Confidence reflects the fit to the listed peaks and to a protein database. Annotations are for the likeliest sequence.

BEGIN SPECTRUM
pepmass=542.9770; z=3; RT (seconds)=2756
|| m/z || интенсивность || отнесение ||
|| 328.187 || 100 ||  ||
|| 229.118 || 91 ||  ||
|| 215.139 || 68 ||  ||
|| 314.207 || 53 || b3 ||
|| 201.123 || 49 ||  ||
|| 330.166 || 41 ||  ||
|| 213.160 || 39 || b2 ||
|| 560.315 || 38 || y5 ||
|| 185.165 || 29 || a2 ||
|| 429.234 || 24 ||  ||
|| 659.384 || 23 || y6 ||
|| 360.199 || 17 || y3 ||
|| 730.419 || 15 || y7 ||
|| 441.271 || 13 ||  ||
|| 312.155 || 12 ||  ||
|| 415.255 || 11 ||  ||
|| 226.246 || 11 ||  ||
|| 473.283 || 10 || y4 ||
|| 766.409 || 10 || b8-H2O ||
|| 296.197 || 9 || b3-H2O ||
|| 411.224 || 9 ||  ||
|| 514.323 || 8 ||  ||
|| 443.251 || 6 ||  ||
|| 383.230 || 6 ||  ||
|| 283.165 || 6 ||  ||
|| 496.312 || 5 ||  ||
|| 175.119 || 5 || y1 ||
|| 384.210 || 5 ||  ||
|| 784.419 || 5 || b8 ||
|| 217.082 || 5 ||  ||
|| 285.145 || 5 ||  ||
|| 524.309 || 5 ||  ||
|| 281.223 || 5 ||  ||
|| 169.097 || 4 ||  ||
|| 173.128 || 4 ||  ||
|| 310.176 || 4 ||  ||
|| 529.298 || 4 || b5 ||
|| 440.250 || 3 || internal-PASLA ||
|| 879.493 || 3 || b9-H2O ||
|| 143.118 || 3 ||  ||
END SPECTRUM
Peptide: VLTQSPASLAVSLGQR
Reliability: high, 99%
Mods: none; Elemental formula: C70H123N21O23; Error: -0.6 ppm; Matched intensity: 35%; Neutral mass: 1625.909 Da; Peptide ends: one end was not made by the enzyme; Residues the ladder does not order: V1-L2, Q4-S5, P6-S8, G14-Q15

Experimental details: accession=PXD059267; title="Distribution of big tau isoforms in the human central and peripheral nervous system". Species: Homo sapiens. The peptides come from proteins digested with trypsin. Recorded with HCD fragmentation (instrument: Orbitrap Exploris 480).